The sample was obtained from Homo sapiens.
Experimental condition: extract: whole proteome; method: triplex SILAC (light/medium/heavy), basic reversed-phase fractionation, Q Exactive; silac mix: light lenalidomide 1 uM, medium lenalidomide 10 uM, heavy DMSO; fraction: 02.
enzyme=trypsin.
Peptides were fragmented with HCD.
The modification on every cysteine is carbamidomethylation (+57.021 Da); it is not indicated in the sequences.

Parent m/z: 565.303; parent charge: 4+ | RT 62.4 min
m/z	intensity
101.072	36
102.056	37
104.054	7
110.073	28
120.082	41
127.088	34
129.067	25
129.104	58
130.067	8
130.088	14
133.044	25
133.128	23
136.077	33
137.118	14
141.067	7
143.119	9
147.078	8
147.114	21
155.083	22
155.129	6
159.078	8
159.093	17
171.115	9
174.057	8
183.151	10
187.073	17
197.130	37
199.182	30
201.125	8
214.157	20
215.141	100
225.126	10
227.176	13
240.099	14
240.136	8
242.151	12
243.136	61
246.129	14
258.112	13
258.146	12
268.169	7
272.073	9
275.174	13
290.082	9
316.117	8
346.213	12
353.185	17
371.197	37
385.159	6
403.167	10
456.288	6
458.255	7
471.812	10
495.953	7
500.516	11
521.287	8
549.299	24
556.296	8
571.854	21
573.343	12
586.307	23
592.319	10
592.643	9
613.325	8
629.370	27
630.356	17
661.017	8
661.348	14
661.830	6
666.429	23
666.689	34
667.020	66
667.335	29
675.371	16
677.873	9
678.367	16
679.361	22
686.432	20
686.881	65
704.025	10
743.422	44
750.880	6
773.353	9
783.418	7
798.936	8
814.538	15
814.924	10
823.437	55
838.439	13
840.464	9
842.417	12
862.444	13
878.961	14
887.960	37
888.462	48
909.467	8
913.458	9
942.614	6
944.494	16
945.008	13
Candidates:
#1 LEQLECLDDAEKKLNLAQK	very high, 99%
Modifications: only the fixed ones | Formula: C96H164N26O34S | Protein match: NEDD8 ultimate buster 1 (NUB1, Q9Y5A7) | Precursor neutral mass: 2257.183 Da
Assigned peaks:
101.07 → immonium Q
102.06 → immonium E
129.10 → y1-H2O
130.09 → y1-NH3
133.04 → immonium C(cam)
147.11 → y1
215.14 → a2
225.13 → b2-H2O
243.14 → b2
258.15 → y2-NH3
275.17 → y2
316.12 → internal DAE
346.21 → y3
353.19 → b3-H2O
371.20 → b3
385.16 → internal LEC-H2O
403.17 → internal LEC
458.26 → y12^3
471.81 → y8^2
495.95 → y13^3
549.30 → y14^3
571.85 → y10^2
573.34 → y5
592.32 → y15^3
613.33 → b5
629.37 → y11^2
677.87 → y12-H2O^2
678.37 → y12-NH3^2
686.43 → y6
686.88 → y12^2
743.42 → y13^2
773.35 → b6
814.92 → y14-NH3^2
823.44 → y14^2
878.96 → y15-H2O^2
887.96 → y15^2
888.46 → y15^2 M+1
942.61 → y8
944.49 → y16^2